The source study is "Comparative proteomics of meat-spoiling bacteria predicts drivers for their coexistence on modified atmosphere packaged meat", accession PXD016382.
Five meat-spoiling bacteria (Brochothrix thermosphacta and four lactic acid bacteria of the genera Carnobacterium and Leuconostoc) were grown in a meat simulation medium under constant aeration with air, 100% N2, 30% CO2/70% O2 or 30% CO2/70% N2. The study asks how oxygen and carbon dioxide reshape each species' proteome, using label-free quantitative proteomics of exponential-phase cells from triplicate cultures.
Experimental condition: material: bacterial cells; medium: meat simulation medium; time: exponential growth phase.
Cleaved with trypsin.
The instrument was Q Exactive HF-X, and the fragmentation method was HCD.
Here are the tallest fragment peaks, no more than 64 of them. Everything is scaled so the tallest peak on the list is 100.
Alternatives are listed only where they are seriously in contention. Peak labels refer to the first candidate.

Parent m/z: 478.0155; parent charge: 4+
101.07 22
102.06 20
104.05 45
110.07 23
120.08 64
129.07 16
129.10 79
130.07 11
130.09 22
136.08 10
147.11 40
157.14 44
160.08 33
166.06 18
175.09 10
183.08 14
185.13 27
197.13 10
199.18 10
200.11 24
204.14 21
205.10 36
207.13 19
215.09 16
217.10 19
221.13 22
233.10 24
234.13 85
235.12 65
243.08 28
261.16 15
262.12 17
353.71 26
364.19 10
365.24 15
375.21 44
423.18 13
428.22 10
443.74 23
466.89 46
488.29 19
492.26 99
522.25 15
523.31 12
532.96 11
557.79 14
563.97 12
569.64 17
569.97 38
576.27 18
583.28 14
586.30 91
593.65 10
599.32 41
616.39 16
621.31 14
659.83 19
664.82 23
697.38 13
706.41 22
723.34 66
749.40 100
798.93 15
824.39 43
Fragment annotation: y(1) (147.11), y(2) (261.16), y(4) (488.29), y(5) (616.39), y(6)++ (365.24), y(14)++ (798.93), y(14)+++ (532.96), y(16)+++ (599.32), b(2) (185.13), y(1)-H2O (129.10), y(1)-NH3 (130.09), a(2) (157.14), imm. Q (101.07), imm. E (102.06), imm. H (110.07)
Candidates, best first:
1) IAQANHTSVEELKNINK - confident
Modifications: none | Calculated monoisotopic mass: 1908.0065 Da | Mass error: +13.8 ppm | Bonds covered: 8 of 16 | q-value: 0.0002 | Precursor neutral mass: 1908.033 Da